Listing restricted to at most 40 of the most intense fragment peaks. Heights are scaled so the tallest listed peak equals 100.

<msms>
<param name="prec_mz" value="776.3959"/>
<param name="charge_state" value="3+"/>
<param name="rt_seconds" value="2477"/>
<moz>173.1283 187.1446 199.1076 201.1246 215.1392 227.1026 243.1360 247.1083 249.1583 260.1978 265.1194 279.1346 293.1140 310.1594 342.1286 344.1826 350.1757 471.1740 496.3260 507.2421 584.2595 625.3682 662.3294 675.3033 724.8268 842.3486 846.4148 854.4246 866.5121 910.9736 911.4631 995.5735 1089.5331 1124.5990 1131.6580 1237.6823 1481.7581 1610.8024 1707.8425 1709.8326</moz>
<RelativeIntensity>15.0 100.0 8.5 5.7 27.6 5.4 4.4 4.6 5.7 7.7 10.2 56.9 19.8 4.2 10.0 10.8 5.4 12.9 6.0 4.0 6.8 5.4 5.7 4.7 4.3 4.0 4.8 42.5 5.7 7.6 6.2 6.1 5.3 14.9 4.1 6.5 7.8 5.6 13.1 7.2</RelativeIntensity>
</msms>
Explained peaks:
m/z 187.14: a2
m/z 199.11: int. PE-28
m/z 215.14: b2
m/z 227.10: int. PE
m/z 243.14: int. IE
m/z 260.20: y2
m/z 265.12: int. EY-28
m/z 293.11: int. EY
m/z 342.13: int. PED
m/z 344.18: b3
m/z 471.17: int. PEDE
m/z 496.33: y4
m/z 507.24: b4
m/z 584.26: int. PEDEI
m/z 625.37: y5
m/z 846.41: b7
m/z 854.42: y14(2+)
m/z 866.51: y7
m/z 910.97: y15(2+)
m/z 1124.60: y9
m/z 1237.68: y10
m/z 1481.76: y12
m/z 1610.80: y13
m/z 1707.84: y14
Assignment: TIEYLPEDEIEEQLEHVIK (99%)
Formula: C104H163N23O37 | Precursor error: +3.4 ppm

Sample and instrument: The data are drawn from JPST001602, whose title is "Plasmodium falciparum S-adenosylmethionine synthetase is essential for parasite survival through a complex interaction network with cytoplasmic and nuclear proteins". The proteins were cleaved with trypsin. Fragmented using HCD.